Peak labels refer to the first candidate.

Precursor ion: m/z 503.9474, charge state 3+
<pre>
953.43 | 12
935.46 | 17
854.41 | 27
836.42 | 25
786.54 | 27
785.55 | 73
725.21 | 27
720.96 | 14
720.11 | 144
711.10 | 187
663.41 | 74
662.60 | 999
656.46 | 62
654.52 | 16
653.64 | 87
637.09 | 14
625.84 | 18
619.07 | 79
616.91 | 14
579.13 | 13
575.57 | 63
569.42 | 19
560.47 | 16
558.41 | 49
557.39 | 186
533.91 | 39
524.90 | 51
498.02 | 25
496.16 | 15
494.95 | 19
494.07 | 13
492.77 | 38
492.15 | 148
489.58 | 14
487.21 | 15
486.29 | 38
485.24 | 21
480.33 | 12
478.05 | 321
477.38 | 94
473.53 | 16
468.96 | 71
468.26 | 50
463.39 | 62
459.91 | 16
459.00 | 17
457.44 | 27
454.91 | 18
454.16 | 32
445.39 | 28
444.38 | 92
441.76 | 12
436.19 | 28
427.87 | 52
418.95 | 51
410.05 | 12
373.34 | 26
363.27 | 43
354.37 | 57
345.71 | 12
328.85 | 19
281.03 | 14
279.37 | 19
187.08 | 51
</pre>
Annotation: 373.34 (y3 +LLK), 444.38 (y4 +A), 557.39 (y5 +L), 656.46 (y6 +V), 785.55 (y7 +E), 457.44 (y8(2+) +Q), 575.57 (y10(2+) +HV), 619.07 (y11(2+) +S), 662.60 (y12(2+) +S), 720.11 (y13(2+) +D), 187.08 (b2 +AD), 725.21 (b7), 363.27 (b7(2+)), 854.41 (b8 +E), 427.87 (b8(2+)), 953.43 (b9 +V), 477.38 (b9(2+)), 533.91 (b10(2+) +L), 653.64 (y12-18(2+)), 711.10 (y13-18(2+)), 836.42 (b8-18), 468.26 (b9-18(2+)), 445.39 (y4 iso1), 558.41 (y5 iso1), 786.54 (y7 iso1)
Peptide call: ADSSHVQEVLALLK
How sure: 0.99
Precursor mass error: +0.3 ppm | Intensity explained: 65% | Bonds covered: 10 of 13 | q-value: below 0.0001 | Measured neutral mass: 1508.820 Da

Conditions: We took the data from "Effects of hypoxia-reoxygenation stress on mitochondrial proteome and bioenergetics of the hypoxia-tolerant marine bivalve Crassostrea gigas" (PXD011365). Sample from Magallana gigas. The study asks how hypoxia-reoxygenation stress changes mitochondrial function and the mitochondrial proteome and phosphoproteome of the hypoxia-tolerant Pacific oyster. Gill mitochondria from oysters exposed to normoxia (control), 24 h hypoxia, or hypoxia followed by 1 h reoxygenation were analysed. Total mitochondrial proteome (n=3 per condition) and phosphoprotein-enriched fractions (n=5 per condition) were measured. Sample details: material: gill mitochondria; extract: phosphoprotein-enriched mitochondrial proteins. Digestion was done with trypsin. The fragment scans are low resolution (about ±0.5 m/z).